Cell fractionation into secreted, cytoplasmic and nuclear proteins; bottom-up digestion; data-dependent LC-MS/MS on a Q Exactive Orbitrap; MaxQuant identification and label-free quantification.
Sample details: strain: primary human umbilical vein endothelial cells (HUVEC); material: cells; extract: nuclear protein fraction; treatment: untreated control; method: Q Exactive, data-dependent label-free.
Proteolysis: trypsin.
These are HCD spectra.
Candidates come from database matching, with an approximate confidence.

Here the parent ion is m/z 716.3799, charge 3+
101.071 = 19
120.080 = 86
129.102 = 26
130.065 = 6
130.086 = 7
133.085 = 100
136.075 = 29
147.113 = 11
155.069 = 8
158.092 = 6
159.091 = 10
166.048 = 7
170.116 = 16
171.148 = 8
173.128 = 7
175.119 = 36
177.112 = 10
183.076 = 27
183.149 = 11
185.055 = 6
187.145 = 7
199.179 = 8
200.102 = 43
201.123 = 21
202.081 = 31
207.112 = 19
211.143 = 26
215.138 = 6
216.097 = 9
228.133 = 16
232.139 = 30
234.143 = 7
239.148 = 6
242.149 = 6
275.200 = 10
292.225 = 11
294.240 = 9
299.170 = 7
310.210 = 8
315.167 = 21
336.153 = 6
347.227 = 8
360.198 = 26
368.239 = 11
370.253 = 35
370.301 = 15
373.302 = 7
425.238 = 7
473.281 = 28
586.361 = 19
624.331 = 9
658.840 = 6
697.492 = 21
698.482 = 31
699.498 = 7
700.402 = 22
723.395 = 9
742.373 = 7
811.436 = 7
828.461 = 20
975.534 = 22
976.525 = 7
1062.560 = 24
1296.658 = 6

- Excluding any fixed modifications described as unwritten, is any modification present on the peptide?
  Negative.

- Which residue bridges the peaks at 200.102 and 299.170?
  It works out to 99.068, which fits valine (V) (residue mass 99.068).

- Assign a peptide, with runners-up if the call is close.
  1) AQVDPLVQSFSFQNLLQGR, 99%

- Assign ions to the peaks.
  m/z 175.119: y1
m/z 232.139: y2
m/z 360.198: y3
m/z 473.281: y4
m/z 586.361: y5
m/z 700.402: y6
m/z 828.461: y7
m/z 975.534: y8
m/z 1062.560: y9
m/z 1296.658: y11
m/z 200.102: b2
m/z 299.170: b3
m/z 624.331: b6
m/z 723.395: b7
m/z 158.092: y1-NH3
m/z 811.436: y7-NH3
m/z 183.076: b2-NH3
m/z 310.210: internal-PLV
m/z 425.238: internal-VDPL
m/z 101.071: imm. Q
m/z 120.080: imm. F

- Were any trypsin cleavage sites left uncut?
  None.